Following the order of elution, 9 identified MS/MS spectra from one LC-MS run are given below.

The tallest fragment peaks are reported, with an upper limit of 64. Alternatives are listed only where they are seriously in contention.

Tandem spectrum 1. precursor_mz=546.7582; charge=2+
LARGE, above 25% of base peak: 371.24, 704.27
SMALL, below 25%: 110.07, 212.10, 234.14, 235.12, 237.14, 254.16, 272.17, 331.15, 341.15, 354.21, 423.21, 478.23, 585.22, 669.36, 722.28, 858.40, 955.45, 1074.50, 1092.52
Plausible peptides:
  HPNEEDPRV: 90%
Modified residues: none | Mass error: +2.1 ppm | Cleavages seen: 3 of 8 | Residues whose order the peaks leave open: N3-D6, P7-V9
Peak annotations:
y3 +PRV: 371.24
y7: 858.40
y8 +P: 955.45
y8(2+): 478.23
b2 +HP: 235.12
b6: 722.28
y3-NH3: 354.21
b3-H2O: 331.15
b6-H2O: 704.27
internal PN: 212.10
internal PR: 254.16
internal PNE: 341.15
internal PNEED: 585.22
imm H: 110.07

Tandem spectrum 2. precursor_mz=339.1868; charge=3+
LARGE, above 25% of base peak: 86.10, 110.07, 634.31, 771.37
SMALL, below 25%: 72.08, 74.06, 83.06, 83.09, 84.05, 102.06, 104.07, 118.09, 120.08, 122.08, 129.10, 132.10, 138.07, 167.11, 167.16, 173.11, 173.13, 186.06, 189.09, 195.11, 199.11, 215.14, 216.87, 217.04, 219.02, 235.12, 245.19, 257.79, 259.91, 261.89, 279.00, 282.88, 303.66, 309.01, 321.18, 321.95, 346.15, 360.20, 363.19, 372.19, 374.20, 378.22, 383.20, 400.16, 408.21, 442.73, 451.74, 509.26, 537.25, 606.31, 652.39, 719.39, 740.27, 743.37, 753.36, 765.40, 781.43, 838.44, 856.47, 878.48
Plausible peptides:
  HPEGRGHLL: 99%
Modified residues: none | Mass error: +2.6 ppm | Cleavages seen: 6 of 8 | Residues whose order the peaks leave open: G4-G6
Peak annotations:
y1 +L: 132.10
y2 +L: 245.19
y6: 652.39
y7 +E: 781.43
y8 +P: 878.48
b2 +HP: 235.12
b6: 634.31
b7 +H: 771.37
b8(2+) +L: 442.73
b3-H2O: 346.15
b7-H2O: 753.36
a6: 606.31
a7: 743.37
internal GRGH: 408.21
imm E-H2O: 84.05
imm L/I: 86.10
imm E: 102.06
imm H: 110.07

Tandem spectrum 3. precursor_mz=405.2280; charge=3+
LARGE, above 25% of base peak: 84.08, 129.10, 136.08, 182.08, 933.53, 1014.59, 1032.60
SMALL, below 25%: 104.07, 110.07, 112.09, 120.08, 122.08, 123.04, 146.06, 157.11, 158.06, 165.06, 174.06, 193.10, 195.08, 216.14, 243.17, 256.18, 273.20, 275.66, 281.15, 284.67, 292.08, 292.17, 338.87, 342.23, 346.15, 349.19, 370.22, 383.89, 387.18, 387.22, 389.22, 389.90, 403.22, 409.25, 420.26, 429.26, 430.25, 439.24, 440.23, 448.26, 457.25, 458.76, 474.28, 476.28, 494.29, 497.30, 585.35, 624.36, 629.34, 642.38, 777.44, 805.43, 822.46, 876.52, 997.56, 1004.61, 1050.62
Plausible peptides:
  RVNSKGYKVY: 99%
Modified residues: none | Mass error: +0.5 ppm | Cleavages seen: 8 of 9 | Residues whose order the peaks leave open: R1-V2
Peak annotations:
y1 +Y: 182.08
y2 +V: 281.15
y3 +K: 409.25
y5 +GY: 629.34
b2 +RV: 256.18
b3 +N: 370.22
b4 +S: 457.25
b5 +K: 585.35
b6 +G: 642.38
b7 +Y: 805.43
b7(2+): 403.22
b8 +K: 933.53
b9 +V: 1032.60
b2-NH3(2+): 120.08
b4-H2O: 439.24
b4-NH3: 440.23
b5-NH3(2+): 284.67
b6-H2O: 624.36
b8-NH3(2+): 458.76
b9-H2O: 1014.59
a3: 342.23
a4: 429.26
a7: 777.44
a9: 1004.61
internal SK: 216.14
internal YK: 292.17
internal KGY: 349.19
internal GYKV: 448.26
imm K-NH3: 84.08
imm R-NH3: 112.09
imm Y: 136.08

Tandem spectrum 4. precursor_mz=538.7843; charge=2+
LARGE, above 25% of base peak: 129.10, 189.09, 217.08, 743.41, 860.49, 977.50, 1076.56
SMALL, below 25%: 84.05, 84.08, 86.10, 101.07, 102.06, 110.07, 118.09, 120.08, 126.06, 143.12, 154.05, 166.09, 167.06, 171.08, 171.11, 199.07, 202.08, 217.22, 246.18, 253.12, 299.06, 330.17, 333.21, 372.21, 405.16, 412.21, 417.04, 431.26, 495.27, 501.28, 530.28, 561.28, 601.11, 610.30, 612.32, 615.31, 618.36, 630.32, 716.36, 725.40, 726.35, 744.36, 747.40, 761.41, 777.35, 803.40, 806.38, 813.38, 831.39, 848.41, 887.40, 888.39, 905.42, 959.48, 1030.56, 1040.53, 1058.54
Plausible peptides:
  SELERESKV: 99%
Modified residues: none | Mass error: +2.9 ppm | Cleavages seen: 8 of 8 | Residues whose order the peaks leave open: none
Peak annotations:
y1 +V: 118.09
y2 +K: 246.18
y3 +S: 333.21
y5 +RE: 618.36
y6 +E: 747.40
y7 +L: 860.49
y8(2+) +E: 495.27
b2 +SE: 217.08
b3 +L: 330.17
b5 +ER: 615.31
b6 +E: 744.36
b7 +S: 831.39
b8 +K: 959.48
b2-H2O: 199.07
b6-H2O: 726.35
b7-H2O: 813.38
a2: 189.09
a6: 716.36
p-NH3(2+): 530.28
p: 1076.56
internal RESK: 501.28
imm E-H2O: 84.05
imm K-NH3: 84.08
imm L/I: 86.10
imm E: 102.06

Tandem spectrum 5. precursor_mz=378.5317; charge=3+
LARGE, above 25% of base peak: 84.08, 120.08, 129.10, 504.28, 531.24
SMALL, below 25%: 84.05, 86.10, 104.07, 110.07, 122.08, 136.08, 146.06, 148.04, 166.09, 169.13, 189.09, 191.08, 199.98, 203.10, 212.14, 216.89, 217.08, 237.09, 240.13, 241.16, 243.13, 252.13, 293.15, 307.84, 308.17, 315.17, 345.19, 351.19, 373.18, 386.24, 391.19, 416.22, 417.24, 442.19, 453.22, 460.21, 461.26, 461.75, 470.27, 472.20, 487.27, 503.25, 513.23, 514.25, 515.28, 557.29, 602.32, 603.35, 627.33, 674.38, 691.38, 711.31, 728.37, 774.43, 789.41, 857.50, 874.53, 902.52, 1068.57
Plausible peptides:
  SEKDAVSREI: 99%
Modified residues: none | Mass error: +0.8 ppm | Cleavages seen: 6 of 9 | Residues whose order the peaks leave open: S1-E2, R8-I10
Peak annotations:
y3 +REI: 417.24
y4 +S: 504.28
y5 +V: 603.35
y6 +A: 674.38
y7 +D: 789.41
b2 +SE: 217.08
b4 +KD: 460.21
b5 +A: 531.24
y2-H2O: 243.13
b4-H2O: 442.19
b5-H2O: 513.23
a2: 189.09
a5: 503.25
internal KDA: 315.17
internal SRE: 373.18
imm E-H2O: 84.05
imm K-NH3: 84.08
imm L/I: 86.10

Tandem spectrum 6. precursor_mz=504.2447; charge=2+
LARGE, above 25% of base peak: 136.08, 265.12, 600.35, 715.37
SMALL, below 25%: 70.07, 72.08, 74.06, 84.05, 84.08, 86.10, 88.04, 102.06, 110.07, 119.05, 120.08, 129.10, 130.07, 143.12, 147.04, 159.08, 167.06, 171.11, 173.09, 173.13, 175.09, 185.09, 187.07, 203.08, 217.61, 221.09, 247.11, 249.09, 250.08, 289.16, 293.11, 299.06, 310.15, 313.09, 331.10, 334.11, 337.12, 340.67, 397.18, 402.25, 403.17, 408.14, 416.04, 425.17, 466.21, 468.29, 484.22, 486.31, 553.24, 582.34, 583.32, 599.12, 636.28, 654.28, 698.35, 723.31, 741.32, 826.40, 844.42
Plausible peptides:
  YEDPTLRN: 99%
Modified residues: none | Mass error: +2.8 ppm | Cleavages seen: 5 of 7 | Residues whose order the peaks leave open: P4-T5, R7-N8
Peak annotations:
y2 +RN: 289.16
y3 +L: 402.25
y5 +PT: 600.35
y6 +D: 715.37
y7 +E: 844.42
b2 +YE: 293.11
b3 +D: 408.14
y5-H2O: 582.34
y5-NH3: 583.32
y6-NH3: 698.35
a2: 265.12
internal PTLR: 468.29
imm P: 70.07
imm T: 74.06
imm E-H2O: 84.05
imm L/I: 86.10
imm D: 88.04
imm E: 102.06
imm Y: 136.08

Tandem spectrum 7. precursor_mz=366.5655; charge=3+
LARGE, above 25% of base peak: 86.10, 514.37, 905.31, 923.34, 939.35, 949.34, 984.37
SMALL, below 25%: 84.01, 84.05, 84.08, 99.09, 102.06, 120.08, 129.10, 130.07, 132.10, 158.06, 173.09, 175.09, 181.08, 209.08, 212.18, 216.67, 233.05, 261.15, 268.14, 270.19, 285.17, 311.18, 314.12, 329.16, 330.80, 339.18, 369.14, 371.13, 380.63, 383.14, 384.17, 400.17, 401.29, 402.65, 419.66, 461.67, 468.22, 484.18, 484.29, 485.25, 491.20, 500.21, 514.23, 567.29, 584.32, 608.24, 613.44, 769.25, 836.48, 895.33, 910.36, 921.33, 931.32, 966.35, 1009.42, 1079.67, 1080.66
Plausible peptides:
  QRAEVIRIL: 99%
Modified residues: none | Mass error: +2.7 ppm | Cleavages seen: 5 of 8 | Residues whose order the peaks leave open: Q1-R2, A3-E4, R7-I8
Peak annotations:
y1 +L: 132.10
y3 +RI: 401.29
y4 +I: 514.37
y5 +V: 613.44
b2 +QR: 285.17
b4 +AE: 485.25
b5 +V: 584.32
b2-NH3: 268.14
b3-NH3: 339.18
b4-NH3: 468.22
b5-NH3: 567.29
b7-NH3: 836.48
imm E-H2O: 84.05
imm L/I: 86.10
imm E: 102.06

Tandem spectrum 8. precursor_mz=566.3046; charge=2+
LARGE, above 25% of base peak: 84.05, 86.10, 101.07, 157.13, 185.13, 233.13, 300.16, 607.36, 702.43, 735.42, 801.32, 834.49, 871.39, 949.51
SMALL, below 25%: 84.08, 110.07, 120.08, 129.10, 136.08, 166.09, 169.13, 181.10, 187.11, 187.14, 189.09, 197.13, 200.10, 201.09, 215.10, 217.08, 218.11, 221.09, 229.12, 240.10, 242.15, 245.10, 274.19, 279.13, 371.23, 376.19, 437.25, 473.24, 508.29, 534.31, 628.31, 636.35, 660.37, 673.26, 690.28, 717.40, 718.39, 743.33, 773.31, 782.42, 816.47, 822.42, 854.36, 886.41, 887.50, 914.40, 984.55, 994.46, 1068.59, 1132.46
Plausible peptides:
  M[+15.9949]PANPVRIAF: 99%
Modified residues: oxidation on M1 | Mass error: +3.5 ppm | Cleavages seen: 5 of 9 | Residues whose order the peaks leave open: P5-A9
Peak annotations:
y1 +F: 166.09
y6: 702.43
y7 +N: 816.47
y8 +A: 887.50
y9 +P: 984.55
b2 +M[+15.9949]P: 245.10
b2-CH4SO: 181.10
imm L/I: 86.10
imm F: 120.08

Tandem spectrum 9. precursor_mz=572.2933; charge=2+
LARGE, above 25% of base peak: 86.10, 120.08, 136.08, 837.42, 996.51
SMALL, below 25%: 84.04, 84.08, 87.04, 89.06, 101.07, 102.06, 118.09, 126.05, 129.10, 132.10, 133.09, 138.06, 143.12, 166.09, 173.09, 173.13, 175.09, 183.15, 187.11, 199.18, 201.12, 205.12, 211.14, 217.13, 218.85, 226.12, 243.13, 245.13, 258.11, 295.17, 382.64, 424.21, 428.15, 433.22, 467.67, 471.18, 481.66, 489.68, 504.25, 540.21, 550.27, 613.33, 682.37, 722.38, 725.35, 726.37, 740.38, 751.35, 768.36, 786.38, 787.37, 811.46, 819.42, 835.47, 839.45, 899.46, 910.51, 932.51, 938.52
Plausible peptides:
  FPLDKM[+15.9949]TYL: 98%
Modified residues: oxidation on M6 | Mass error: +3.4 ppm | Cleavages seen: 5 of 8 | Residues whose order the peaks leave open: D4-T7
Peak annotations:
y1 +L: 132.10
y2 +Y: 295.17
y6: 786.38
y7 +L: 899.46
y8 +P: 996.51
b2 +FP: 245.13
y6-CH4SO: 722.38
y6-H2O: 768.36
y7-CH4SO: 835.47
y8-CH4SO: 932.51
a2: 217.13
internal PL-CO: 183.15
internal PL: 211.14
internal LDKM[+15.9949]: 504.25
imm K-NH3: 84.08
imm L/I: 86.10
imm F: 120.08
imm Y: 136.08

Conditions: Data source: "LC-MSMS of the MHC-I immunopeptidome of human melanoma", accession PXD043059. Species: Homo sapiens. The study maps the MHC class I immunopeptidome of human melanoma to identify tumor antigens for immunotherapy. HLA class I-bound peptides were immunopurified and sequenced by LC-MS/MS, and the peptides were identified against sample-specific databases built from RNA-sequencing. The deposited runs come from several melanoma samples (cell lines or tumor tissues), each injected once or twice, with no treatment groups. No protease was added before measurement. MS used: orbitrap.